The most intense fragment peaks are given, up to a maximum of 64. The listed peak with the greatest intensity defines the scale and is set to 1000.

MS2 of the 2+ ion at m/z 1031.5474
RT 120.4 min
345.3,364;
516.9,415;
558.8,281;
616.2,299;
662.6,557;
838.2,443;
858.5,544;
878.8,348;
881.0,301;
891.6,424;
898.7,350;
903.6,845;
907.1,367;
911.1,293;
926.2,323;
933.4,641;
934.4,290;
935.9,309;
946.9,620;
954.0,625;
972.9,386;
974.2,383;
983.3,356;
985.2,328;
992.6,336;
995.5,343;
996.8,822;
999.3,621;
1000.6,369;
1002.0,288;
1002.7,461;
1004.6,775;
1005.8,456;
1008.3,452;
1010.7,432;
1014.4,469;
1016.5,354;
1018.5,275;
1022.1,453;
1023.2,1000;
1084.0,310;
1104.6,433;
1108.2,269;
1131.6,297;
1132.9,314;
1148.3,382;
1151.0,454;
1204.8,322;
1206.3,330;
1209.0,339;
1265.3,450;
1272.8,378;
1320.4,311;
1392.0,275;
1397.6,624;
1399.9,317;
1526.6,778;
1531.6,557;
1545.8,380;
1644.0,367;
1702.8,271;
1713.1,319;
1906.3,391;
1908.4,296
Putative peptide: (tmt)-DGDVLEWDLQTGQK(tmt)
Posterior probability: 0.99
Modifications: a TMT 6/10/11-plex tag on the N-terminus and a TMT 6/10/11-plex tag on K14 | Theoretical neutral mass: 2061.0784 Da | Precursor mass error: +0.9 ppm | Explained intensity: 16% | Backbone bonds with an ion: 8 of 13 | Organism: Paratrimastix pyriformis | Order not fixed by the main ion series: G2-D3, L5-E6, T11-K14
Interpreted peaks: 662.6 -> y4, 903.6 -> y6, 1018.5 -> y7, 1204.8 -> y8, 1545.8 -> y11, 345.3 -> b1, 616.2 -> b4, 858.5 -> b6, 1272.8 -> b9, 1131.6 -> a8

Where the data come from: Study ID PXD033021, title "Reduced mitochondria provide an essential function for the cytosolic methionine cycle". Sample origin: Paratrimastix pyriformis. The sample: material: cells; tmt channels: differential centrifugation subcellular fractions (LOPIT). Digestion of the proteins employed trypsin. Which instrument and fragmentation? Orbitrap Fusion and CID. Expect fragment mass errors of up to 0.5 m/z.